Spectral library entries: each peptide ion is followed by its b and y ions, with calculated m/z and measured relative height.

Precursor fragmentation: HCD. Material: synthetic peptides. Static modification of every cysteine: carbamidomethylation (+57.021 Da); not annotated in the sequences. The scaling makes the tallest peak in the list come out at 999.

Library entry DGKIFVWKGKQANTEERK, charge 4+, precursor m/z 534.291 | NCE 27
<peaks>
492.264: 250 y12 3+
525.286: 250 y13 3+
561.303: 500 b5
574.309: 500 y14 3+
580.805: 999 y10 2+
612.004: 749 y15 3+
644.852: 500 y11 2+
660.372: 250 b6
737.892: 250 y12 2+
</peaks>

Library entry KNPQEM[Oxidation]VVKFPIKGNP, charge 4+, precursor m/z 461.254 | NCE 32
<peaks>
116.071: 999 y1
243.145: 229 b2
287.135: 21 y3
299.153: 42 b5 2+
313.187: 62 y6 2+
340.198: 42 b3
372.671: 104 b6 2+
415.230: 167 y4
450.769: 83 y8 2+
468.257: 187 b4
500.303: 42 y9 2+
528.314: 104 y5
533.957: 21 y14 3+
538.301: 42 b14 3+
549.837: 62 y10 2+
576.315: 104 b15 3+
597.299: 146 b5
609.321: 146 b10 2+
623.355: 62 y11 2+
625.367: 250 y6
657.847: 62 b11 2+
714.389: 62 b12 2+
772.435: 125 y7
843.403: 62 b7
900.530: 42 y8
942.471: 83 b8
</peaks>

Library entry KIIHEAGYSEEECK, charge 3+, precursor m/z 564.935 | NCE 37
<peaks>
147.113: 220 y1
242.186: 30 b2
246.668: 130 b4 2+
307.143: 999 y2
311.190: 230 b5 2+
346.708: 80 b6 2+
355.270: 70 b3
375.219: 140 b7 2+
436.186: 250 y3
456.751: 30 b8 2+
492.329: 370 b4
500.267: 30 b9 2+
564.788: 40 b10 2+
565.229: 450 y4
669.767: 150 y11 2+
692.409: 50 b6
694.271: 290 y5
749.430: 200 b7
781.303: 769 y6
912.494: 70 b8
944.367: 100 y7
999.526: 30 b9
1001.388: 250 y8
1072.425: 160 y9
1128.568: 30 b10
1201.468: 90 y10
1338.527: 20 y11
</peaks>

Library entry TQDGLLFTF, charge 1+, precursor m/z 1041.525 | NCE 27
<peaks>
166.086: 26 y1
230.114: 320 b2
267.134: 295 y2
345.140: 346 b3
402.162: 435 b4
414.202: 359 y3
515.246: 999 b5
527.286: 243 y4
628.330: 871 b6
640.370: 38 y5
697.392: 26 y6
775.398: 512 b7
812.419: 64 y7
876.446: 295 b8
940.477: 26 y8
</peaks>

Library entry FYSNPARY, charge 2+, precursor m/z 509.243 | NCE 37
<peaks>
182.081: 450 y1
253.640: 50 y4 2+
311.139: 130 b2
338.182: 90 y2
506.272: 619 y4
620.315: 230 y5
707.347: 999 y6
870.410: 230 y7
</peaks>

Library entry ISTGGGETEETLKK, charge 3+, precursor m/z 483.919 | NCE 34
<peaks>
147.113: 529 y1
201.123: 470 b2
245.173: 20 y4 2+
275.208: 569 y2
388.292: 250 y3
424.740: 100 y7 2+
489.261: 40 y8 2+
489.340: 430 y4
517.772: 200 y9 2+
546.283: 470 y10 2+
574.793: 999 y11 2+
618.382: 480 y5
625.317: 440 y12 2+
668.833: 290 y13 2+
747.425: 470 y6
848.472: 929 y7
977.515: 210 y8
1034.536: 350 y9
1091.558: 410 y10
1148.579: 749 y11
</peaks>

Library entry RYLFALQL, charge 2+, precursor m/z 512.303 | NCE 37
<peaks>
132.102: 130 y1
260.160: 40 y2
320.172: 20 b2
433.256: 90 b3
580.324: 310 b4
651.361: 999 b5
764.445: 300 b6
892.504: 80 b7
</peaks>